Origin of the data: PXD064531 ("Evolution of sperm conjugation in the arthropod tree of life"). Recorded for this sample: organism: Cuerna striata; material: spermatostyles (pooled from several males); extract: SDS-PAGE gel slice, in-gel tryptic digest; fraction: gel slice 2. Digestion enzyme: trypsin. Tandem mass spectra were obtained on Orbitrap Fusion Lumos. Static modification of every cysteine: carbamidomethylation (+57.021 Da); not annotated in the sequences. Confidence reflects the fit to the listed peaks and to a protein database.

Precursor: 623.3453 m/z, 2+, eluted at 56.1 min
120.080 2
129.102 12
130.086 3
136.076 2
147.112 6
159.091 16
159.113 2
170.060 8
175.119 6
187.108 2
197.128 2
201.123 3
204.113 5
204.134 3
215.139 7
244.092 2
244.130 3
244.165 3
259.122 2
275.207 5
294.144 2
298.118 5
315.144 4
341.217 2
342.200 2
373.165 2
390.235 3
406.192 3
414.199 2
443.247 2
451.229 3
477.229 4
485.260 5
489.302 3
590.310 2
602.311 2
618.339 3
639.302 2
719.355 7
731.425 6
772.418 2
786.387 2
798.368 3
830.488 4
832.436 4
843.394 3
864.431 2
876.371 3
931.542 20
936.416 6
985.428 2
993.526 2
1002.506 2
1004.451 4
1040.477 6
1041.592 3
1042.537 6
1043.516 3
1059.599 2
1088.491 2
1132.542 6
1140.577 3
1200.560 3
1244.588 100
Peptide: WQTVLEVDKK
Est. probability: 99%
Other candidates: none
Mods: none
Matched intensity: 29%
Backbone bonds with an ion: 9 of 9
From protein: DUF4776 domain-containing protein (g.28630, A0A1B6FYN2)
Neutral mass: 1244.676 Da
What each peak is:
y8+ 931.54
imm(W) 159.09
y1-H2O+ 129.10
y6+ 731.43
y1+ 147.11
b2-NH3+ 298.12
y2+ 275.21
b2+ 315.14
y7+ 830.49
y5+ 618.34
y9-H2O+ 1041.59
y4+ 489.30
y3+ 390.24
y1-NH3+ 130.09
int. TVLE 443.25
y9+ 1059.60
int. VLE 342.20